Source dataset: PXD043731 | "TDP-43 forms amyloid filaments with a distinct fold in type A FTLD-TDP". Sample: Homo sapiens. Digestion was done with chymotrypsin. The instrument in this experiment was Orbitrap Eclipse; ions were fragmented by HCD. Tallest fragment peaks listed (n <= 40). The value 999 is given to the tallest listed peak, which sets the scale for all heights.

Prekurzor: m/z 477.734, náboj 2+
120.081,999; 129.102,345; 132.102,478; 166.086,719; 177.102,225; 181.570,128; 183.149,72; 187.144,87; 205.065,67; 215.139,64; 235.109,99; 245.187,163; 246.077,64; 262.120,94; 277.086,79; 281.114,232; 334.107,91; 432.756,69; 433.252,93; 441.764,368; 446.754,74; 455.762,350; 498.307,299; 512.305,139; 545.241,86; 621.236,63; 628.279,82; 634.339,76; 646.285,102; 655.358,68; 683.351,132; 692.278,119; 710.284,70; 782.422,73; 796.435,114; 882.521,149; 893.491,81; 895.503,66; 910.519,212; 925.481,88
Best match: GFGM[Oxidation]EATLL [0.55]
Annotation:
* 132.10 = y1 +L
* 245.19 = y2 +L
* 262.12 = b3 +GFG
* 710.28 = b7
* 646.29 = b7-64
* 692.28 = b7-18
* 177.10 = a2
* 334.11 = GM[Oxidation]E internal
* 120.08 = Imm-F